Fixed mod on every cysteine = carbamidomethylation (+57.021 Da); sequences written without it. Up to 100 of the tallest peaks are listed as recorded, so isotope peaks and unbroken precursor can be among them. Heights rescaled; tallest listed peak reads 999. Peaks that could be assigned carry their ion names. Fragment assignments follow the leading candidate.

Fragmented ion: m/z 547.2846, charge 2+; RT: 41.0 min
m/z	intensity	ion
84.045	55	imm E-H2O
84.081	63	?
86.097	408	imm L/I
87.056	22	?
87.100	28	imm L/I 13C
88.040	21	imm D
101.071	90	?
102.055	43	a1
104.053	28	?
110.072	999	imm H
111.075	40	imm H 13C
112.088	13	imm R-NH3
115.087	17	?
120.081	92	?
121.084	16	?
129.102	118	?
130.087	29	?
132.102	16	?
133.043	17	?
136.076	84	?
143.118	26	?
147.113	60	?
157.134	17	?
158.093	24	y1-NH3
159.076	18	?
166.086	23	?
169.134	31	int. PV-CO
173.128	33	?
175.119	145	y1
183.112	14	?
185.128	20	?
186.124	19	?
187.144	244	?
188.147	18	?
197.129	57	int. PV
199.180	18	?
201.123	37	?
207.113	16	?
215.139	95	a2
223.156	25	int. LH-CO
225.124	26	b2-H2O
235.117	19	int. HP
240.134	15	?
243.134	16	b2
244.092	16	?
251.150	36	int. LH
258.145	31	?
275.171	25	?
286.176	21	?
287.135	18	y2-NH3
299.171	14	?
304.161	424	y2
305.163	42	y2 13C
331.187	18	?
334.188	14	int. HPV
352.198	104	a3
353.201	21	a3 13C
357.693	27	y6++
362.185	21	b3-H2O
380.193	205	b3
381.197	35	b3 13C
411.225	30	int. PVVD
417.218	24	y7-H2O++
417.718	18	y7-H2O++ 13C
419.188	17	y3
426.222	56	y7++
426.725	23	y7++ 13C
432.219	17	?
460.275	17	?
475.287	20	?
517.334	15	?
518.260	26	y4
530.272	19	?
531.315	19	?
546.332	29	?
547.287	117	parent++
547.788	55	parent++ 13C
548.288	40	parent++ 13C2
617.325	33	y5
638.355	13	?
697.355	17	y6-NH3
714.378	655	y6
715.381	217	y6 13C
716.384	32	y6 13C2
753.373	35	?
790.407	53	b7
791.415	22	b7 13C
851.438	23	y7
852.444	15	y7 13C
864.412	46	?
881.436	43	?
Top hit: (ac)-SLHPVVDER
Conf.: high
Mods: acetylation on the N-terminus | Mass error: -1.6 ppm | Matched intensity: 74% | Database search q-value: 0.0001 | Measured neutral mass: 1092.555 Da | Residues whose order the peaks leave open: S1-L2

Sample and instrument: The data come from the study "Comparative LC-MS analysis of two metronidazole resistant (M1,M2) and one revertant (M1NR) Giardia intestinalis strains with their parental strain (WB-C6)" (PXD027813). Sample species: Giardia lamblia ATCC 50803. Conditions of this sample: material: trophozoite cells; medium: TYI-S-33; strain: WB-C6; genotype: parental, metronidazole sensitive. Protein digestion was performed with trypsin. Precursors were fragmented using HCD; instrument: Q Exactive Plus.